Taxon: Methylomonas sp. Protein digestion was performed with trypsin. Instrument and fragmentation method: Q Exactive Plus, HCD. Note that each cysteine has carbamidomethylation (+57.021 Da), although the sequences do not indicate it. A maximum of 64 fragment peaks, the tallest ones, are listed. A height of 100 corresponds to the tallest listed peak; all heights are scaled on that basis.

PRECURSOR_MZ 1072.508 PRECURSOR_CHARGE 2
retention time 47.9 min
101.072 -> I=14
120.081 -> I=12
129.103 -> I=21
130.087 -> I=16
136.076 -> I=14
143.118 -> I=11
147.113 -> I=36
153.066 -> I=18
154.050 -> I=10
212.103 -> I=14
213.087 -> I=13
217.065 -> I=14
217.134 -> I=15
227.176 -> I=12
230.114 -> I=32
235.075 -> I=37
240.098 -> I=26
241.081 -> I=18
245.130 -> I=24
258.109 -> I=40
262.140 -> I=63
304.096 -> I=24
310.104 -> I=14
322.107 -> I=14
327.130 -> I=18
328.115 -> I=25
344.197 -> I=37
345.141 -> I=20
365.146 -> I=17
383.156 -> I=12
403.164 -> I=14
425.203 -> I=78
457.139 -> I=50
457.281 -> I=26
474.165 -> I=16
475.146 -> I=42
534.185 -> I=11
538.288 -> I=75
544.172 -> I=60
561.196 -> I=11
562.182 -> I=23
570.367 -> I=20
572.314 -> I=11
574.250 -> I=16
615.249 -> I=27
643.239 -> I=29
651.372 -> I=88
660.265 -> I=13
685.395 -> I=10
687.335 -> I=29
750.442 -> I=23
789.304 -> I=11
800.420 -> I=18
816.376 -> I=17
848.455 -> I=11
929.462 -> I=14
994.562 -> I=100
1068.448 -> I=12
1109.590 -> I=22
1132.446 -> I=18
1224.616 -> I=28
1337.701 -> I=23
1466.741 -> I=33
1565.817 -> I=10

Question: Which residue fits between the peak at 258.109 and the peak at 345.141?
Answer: Difference 87.032, in line with serine (S) (residue mass 87.032).

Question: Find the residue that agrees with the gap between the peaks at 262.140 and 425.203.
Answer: Here the gap is 163.063, a match for tyrosine (Y) with its residue mass of 163.063.

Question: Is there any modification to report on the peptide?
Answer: Modified: yes (oxidation on M4).

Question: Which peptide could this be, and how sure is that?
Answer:
* QESM[+15.9949]SVELDDPFVLLYDK 99%

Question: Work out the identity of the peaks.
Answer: {"a1": 101.07, "F immonium": 120.08, "y1-H2O": 129.10, "y1-NH3": 130.09, "Y immonium": 136.08, "y1": 147.11, "int. DP": 213.09, "int. SM[+15.9949]-H2O": 217.07, "int. PF-CO": 217.13, "int. LL": 227.18, "a2": 230.11, "int. SM[+15.9949]": 235.08, "b2-H2O": 240.10, "b2-NH3": 241.08, "int. PF": 245.13, "b2": 258.11, "y2": 262.14, "int. SM[+15.9949]S-H2O": 304.10, "int. SM[+15.9949]S": 322.11, "b3-H2O": 327.13, "b3-NH3": 328.12, "int. PFV": 344.20, "b3": 345.14, "y3": 425.20, "int. PFVL": 457.28, "b4-H2O": 474.17, "b4-NH3": 475.15, "y4": 538.29, "b5-H2O": 561.20, "b5-NH3": 562.18, "int. PFVLL": 570.37, "y5": 651.37, "b6-H2O": 660.27, "y6": 750.44, "b7-H2O": 789.30, "y8": 994.56, "y9": 1109.59, "b10-H2O": 1132.45, "y10": 1224.62, "y11": 1337.70, "y12": 1466.74, "y13": 1565.82}